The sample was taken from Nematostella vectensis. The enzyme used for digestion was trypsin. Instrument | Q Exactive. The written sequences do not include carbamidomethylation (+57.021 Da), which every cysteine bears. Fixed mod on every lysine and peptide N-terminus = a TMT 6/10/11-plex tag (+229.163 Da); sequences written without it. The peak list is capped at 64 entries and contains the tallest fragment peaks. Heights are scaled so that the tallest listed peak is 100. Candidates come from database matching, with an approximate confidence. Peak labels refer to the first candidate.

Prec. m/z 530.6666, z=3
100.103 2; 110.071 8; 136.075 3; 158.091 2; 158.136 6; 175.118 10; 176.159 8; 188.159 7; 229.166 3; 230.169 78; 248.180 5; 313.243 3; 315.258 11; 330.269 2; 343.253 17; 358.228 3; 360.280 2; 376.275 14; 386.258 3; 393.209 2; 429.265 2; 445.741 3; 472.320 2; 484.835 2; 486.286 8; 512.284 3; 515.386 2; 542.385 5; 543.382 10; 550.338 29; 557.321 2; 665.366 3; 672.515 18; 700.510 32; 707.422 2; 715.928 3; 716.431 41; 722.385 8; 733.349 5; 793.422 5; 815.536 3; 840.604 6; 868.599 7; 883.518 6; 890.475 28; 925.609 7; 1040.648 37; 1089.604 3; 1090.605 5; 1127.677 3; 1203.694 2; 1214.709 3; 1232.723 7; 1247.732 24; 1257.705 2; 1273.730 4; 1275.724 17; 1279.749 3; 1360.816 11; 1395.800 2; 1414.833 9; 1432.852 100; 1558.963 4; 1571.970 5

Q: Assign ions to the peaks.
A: 376.28 -> y1, 550.34 -> y3, 665.37 -> y4, 722.39 -> y5, 793.42 -> y6, 890.48 -> y7, 445.74 -> y7^2, 1247.73 -> y8, 343.25 -> b1, 700.51 -> b2, 868.60 -> b4, 1040.65 -> b6, 1127.68 -> b7, 1214.71 -> b8, 315.26 -> a1, 672.52 -> a2, 840.60 -> a4, 230.17 -> intact tag

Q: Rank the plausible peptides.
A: IKPAGDSSK (99%)

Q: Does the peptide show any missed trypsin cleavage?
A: None present.